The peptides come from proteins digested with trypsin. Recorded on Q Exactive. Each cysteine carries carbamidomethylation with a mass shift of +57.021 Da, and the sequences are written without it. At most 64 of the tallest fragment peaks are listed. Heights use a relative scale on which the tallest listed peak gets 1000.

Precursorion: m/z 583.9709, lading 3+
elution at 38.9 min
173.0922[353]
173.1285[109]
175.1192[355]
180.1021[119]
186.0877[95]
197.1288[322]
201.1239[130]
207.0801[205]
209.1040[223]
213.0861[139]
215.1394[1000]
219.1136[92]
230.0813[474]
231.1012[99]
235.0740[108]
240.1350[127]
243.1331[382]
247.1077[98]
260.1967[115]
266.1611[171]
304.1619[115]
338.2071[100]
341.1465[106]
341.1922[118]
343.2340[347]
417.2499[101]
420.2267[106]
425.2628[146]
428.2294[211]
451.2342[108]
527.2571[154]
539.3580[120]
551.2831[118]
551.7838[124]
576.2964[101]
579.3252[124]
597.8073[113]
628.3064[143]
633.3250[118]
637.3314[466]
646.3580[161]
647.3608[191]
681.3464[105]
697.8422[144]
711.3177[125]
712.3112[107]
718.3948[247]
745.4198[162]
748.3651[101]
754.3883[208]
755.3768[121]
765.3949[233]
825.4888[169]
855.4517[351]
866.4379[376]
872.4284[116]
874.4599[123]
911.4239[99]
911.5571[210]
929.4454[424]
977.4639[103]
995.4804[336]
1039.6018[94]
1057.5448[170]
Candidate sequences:
* EILEAHKGPFTGEGHK - near certain
Elemental formula: C78H120N22O24 | Calculated mass: 1748.8846 Da | Bond coverage: 10 of 15 | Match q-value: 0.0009
Matched peaks: {"215.1394": "a2", "243.1331": "b2", "266.1611": "y2-H2O", "338.2071": "b3-H2O", "341.1922": "y3", "451.2342": "internal LEAH", "527.2571": "y5", "597.8073": "y11^2", "628.3064": "y6", "633.3250": "y12^2", "697.8422": "y13^2", "754.3883": "y14^2", "872.4284": "y8", "929.4454": "y9", "1057.5448": "y10"}